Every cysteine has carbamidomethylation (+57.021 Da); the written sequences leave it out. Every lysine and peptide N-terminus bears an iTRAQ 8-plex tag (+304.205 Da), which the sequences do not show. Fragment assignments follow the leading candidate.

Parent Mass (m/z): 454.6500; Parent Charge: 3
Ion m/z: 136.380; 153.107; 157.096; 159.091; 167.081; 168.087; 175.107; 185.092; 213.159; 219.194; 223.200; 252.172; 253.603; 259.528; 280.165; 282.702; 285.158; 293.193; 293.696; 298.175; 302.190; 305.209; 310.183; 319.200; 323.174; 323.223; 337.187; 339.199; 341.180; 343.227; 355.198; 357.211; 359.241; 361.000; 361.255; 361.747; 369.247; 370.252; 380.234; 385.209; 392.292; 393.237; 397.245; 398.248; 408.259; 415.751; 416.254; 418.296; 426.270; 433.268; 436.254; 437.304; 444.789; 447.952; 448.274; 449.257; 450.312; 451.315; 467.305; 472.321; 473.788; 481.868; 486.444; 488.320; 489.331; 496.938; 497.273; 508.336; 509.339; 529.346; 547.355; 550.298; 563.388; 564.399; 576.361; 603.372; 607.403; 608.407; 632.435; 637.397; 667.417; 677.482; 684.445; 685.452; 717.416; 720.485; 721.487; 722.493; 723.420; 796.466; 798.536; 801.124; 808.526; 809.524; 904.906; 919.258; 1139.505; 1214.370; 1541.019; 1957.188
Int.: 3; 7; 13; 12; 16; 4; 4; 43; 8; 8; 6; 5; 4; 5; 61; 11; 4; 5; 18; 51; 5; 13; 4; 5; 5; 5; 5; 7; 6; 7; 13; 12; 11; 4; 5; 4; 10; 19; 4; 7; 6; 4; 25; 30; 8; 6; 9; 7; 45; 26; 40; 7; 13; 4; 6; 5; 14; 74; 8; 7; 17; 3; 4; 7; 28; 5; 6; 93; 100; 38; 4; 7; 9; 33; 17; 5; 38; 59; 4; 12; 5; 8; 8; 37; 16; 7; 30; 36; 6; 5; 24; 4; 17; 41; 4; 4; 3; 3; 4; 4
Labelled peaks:
y(1): 451.315
y(2): 564.399
y(2)++: 282.702
y(3): 677.482
y(5)++: 437.304
b(1): 418.296
b(2): 489.331
b(4): 685.452
b(5): 798.536
whole tag: 305.209
Possible sequences:
- LAPVLIK (fairly confident)
Modified residues: only the fixed ones | Elemental formula: C51[13C]14H116N14[15N]2O14 | Calculated monoisotopic mass: 1360.9267 Da | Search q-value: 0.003 | Precursor neutral mass: 1360.928 Da

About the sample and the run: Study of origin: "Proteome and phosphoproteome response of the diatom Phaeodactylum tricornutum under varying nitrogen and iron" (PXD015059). Taxon: Phaeodactylum tricornutum. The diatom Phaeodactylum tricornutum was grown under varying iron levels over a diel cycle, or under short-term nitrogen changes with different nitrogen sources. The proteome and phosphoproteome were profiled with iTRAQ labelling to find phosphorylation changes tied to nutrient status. The sample: material: cells. The sample was digested using trypsin. Recorded on LTQ Orbitrap Velos.